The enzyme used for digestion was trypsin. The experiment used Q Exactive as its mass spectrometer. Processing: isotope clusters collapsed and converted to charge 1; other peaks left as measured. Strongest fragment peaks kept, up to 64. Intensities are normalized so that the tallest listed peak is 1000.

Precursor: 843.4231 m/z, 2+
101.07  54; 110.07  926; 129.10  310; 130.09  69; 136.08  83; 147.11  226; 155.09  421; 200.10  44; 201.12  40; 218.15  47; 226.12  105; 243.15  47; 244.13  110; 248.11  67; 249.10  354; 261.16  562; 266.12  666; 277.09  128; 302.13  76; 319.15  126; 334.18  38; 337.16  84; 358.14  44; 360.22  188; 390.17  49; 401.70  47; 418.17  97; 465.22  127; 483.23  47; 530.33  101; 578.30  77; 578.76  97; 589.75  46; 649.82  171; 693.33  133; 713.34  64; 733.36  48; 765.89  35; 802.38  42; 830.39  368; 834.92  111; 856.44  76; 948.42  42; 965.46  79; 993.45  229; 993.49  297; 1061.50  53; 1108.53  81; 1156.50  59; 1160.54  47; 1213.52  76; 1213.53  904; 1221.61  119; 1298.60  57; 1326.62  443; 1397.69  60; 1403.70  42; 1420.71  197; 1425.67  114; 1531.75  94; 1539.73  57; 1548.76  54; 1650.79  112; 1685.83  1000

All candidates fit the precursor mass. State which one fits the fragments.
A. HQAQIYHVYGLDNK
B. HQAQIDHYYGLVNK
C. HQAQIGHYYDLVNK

B, peptide HQAQIDHYYGLVNK. Totals of matched b and y ions: 13 for A, 23 for B and 16 for C.

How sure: confident, 99%
Fragment matches: y1 147.11; y2 261.16; y3 360.22; y5 530.33; y7 856.44; y9 1108.53; y10 1221.61; y12 1420.71; y13 1548.76; b2 266.12; b3 337.16; b4 465.22; b5 578.30; b6 693.33; b7 830.39; b8 993.45; b9 1156.50; b9++ 578.76; b10 1213.53; b11 1326.62; b12 1425.67; b12++ 713.34; b13 1539.73; y1-H2O 129.10; y1-NH3 130.09; y2-H2O 243.15; y2-NH3 244.13; y12-NH3 1403.70; y13-NH3 1531.75; y13-H2O++ 765.89; b2-H2O 248.11; b2-NH3 249.10; b3-H2O 319.15; a8 965.46; a12 1397.69; precursor-NH3++ 834.92; precursor 1685.83; QA internal 200.10; YGL internal 334.18; Q immonium 101.07; H immonium 110.07; Y immonium 136.08